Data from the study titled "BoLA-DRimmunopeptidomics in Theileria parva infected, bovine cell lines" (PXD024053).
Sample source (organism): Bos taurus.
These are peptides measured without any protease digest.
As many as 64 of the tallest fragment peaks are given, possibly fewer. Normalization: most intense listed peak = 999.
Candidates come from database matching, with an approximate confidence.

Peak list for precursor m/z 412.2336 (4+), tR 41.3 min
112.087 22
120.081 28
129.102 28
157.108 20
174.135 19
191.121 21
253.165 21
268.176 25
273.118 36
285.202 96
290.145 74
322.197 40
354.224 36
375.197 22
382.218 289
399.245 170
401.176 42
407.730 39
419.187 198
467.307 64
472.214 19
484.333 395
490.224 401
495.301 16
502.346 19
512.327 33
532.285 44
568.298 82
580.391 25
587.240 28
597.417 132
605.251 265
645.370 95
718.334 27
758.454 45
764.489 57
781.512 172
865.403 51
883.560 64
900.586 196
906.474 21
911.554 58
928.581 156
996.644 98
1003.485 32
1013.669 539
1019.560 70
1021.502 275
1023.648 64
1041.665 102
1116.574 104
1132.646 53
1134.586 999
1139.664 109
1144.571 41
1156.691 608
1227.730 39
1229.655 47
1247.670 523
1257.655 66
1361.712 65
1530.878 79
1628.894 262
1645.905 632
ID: RKNILRFLDAERD
Confidence: confident
Runners-up: -
Modifications: none
Molecular formula: C71H120N24O21
Theoretical neutral mass: 1644.9060 Da
Matched intensity: 83%
Source protein: CMP-N-acetylneuraminate-poly-alpha-2,8-sialyltransferase (ST8SIA4, Q6ZXC9)
Taxon: Bos taurus
Measured neutral mass: 1644.905 Da
Fragment assignments:
112.087 22 Imm-R-NH3
120.081 28 Imm-F
129.102 28 unknown
157.108 20 unknown
174.135 19 unknown
191.121 21 b(3)-H2O^2
253.165 21 unknown
268.176 25 b(2)-NH3
273.118 36 y(2)-NH3
285.202 96 b(2)
290.145 74 y(2)
322.197 40 unknown
354.224 36 unknown
375.197 22 unknown
382.218 289 b(3)-NH3
399.245 170 b(3)
401.176 42 y(3)-H2O
407.730 39 p-H2O^4
419.187 198 y(3)
467.307 64 unknown
472.214 19 y(4)-H2O
484.333 395 a(4)
490.224 401 y(4)
495.301 16 b(4)-NH3
502.346 19 unknown
512.327 33 b(4)
532.285 44 RFLD internal
568.298 82 unknown
580.391 25 unknown
587.240 28 y(5)-H2O
597.417 132 unknown
605.251 265 y(5)
645.370 95 unknown
718.334 27 y(6)
758.454 45 unknown
764.489 57 b(6)-NH3
781.512 172 b(6)
865.403 51 y(7)
883.560 64 unknown
900.586 196 a(7)
906.474 21 unknown
911.554 58 b(7)-NH3
928.581 156 b(7)
996.644 98 unknown
1003.485 32 y(8)-H2O
1013.669 539 a(8)
1019.560 70 unknown
1021.502 275 y(8)
1023.648 64 b(8)-H2O
1041.665 102 b(8)
1116.574 104 y(9)-H2O
1132.646 53 unknown
1134.586 999 y(9)
1139.664 109 b(9)-NH3
1144.571 41 unknown
1156.691 608 b(9)
1227.730 39 b(10)
1229.655 47 y(10)-H2O
1247.670 523 y(10)
1257.655 66 unknown
1361.712 65 y(11)
1530.878 79 unknown
1628.894 262 unknown
1645.905 632 p